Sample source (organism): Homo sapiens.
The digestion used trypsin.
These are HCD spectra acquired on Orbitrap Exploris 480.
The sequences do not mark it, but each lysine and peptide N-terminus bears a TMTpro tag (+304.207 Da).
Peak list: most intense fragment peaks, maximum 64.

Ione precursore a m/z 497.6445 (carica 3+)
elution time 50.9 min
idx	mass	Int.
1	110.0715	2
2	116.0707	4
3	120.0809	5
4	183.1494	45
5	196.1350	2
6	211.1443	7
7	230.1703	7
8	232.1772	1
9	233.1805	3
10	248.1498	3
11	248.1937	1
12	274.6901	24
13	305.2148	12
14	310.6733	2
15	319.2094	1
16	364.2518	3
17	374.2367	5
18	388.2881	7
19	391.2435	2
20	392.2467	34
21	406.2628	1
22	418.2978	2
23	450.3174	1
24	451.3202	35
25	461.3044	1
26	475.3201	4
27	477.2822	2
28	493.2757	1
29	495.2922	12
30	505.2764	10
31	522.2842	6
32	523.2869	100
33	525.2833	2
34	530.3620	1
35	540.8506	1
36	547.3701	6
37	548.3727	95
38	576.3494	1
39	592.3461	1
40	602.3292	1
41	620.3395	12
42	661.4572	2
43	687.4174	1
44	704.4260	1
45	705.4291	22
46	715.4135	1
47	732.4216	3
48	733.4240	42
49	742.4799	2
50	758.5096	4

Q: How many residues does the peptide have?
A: A total of 7 residues.

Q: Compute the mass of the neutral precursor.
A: The neutral mass is 1489.912 Da, from (m/z − 1.00728) × 3.

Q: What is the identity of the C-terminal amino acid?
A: Lysine (K).

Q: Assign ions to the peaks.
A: 451.3202 y1 +K; 548.3727 y2 +P; 274.6901 y2^2+; 758.5096 y4 +LP; 523.2869 b1 +W(diox); 620.3395 b2 +P; 733.4240 b3 +L; 530.3620 y2-18; 602.3292 b2-18; 715.4135 b3-18; 495.2922 a1; 592.3461 a2; 705.4291 a3; 183.1494 int(PL-28); 211.1443 int(PL); 305.2148 intact tag

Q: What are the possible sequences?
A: W(diox)PLLPPK
Estimated probability: 85%
Competing matches: W(diox)PLPLPK (prob. 5%)